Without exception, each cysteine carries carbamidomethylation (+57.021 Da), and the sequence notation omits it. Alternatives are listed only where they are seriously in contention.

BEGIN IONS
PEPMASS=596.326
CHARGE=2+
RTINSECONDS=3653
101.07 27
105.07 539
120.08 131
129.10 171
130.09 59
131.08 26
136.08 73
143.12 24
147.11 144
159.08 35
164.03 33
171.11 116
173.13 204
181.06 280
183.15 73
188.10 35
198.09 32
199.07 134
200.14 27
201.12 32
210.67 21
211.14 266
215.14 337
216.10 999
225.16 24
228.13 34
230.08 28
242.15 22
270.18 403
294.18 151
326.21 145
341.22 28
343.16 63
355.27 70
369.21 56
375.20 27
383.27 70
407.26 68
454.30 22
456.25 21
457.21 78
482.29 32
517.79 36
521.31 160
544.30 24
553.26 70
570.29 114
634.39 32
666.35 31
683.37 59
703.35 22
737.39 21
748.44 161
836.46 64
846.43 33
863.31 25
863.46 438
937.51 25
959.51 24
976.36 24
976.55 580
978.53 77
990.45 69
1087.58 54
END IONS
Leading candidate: SQIDNINLFK
Estimated confidence: 0.99
Modifications: none
Matched intensity: 52%
Precursor neutral mass: 1190.637 Da
Assigned peaks: 216.10 b2, 976.55 y8, 863.46 y7, 129.10 y1-H2O, 748.44 y6, 521.31 y4, 294.18 y2, 147.11 y1, 199.07 b2-NH3, 120.08 Imm-F, 457.21 internal DNIN, 407.26 y3, 343.16 internal IDN, 130.09 y1-NH3, 1087.58 y9-NH3, 188.10 a2, 228.13 internal NI, 846.43 y7-NH3, 198.09 b2-H2O, 634.39 y5, 341.22 internal INL, 230.08 internal DN, 200.14 internal NI-CO, 101.07 Imm-Q, 375.20 internal NLF, 959.51 y8-NH3, 242.15 internal QI, 456.25 internal IDNI

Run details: Organism: Homo sapiens. Conditions of this sample: strain: SUP-B15; material: cells; extract: HLA class I bound peptides (immunoprecipitation); method: Q Exactive. Peptides were fragmented with HCD.